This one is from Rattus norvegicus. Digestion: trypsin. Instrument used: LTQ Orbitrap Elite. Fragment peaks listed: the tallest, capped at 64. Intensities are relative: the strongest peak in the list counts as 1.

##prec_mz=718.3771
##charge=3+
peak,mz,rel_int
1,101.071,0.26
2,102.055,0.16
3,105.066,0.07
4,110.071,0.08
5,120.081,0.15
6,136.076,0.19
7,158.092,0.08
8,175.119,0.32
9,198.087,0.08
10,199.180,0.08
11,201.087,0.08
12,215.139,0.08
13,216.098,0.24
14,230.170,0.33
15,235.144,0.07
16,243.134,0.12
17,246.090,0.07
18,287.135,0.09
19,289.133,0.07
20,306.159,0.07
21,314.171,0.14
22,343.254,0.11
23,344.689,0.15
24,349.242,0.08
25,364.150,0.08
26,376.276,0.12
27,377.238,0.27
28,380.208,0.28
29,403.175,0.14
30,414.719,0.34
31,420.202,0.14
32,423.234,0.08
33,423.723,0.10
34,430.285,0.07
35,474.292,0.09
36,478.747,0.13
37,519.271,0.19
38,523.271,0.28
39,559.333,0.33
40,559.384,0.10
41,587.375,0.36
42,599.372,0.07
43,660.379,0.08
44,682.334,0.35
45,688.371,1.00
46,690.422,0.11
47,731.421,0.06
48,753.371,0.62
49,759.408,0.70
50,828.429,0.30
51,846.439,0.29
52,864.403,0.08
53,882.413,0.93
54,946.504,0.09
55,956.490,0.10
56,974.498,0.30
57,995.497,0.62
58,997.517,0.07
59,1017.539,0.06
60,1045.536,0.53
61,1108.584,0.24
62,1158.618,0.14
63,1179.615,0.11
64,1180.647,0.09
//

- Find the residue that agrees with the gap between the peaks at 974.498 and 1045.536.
  The peaks are 71.038 apart, matching alanine (A) with residue mass 71.037.

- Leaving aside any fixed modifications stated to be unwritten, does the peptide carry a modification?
  Yes, namely a TMT 6/10/11-plex tag on the N-terminus.

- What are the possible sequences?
  * [TMT6plex]-LSEEASQALIEAYVNMR: 0.99

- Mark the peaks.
  688.371 b4
882.413 y7
759.408 b5
753.371 y6
995.497 y8
1045.536 b8
682.334 y5
559.333 b3
230.170 cleaved tag
175.119 y1
974.498 b7
828.429 b6-H2O
846.439 b6
101.071 Imm-Q
216.098 internal SQ
1108.584 y9
136.076 Imm-Y
519.271 y4
102.055 Imm-E
403.175 y3-NH3
1158.618 b9
420.202 y3
314.171 internal IEA
243.134 internal IE
1179.615 y10
343.254 b1
956.490 b7-H2O
946.504 a7
287.135 internal ASQ
215.139 internal IE-CO
864.403 y7-H2O
364.150 internal EAY
158.092 y1-NH3
198.087 internal SQ-H2O
201.087 internal EA
660.379 a4
289.133 y2-NH3
430.285 b2
246.090 internal NM
306.159 y2
1017.539 a8

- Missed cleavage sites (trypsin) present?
  None.

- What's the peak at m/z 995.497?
  The ion observed at m/z 995.497 is y8. It represents the last 8 residues (IEAYVNMR), charge 1+.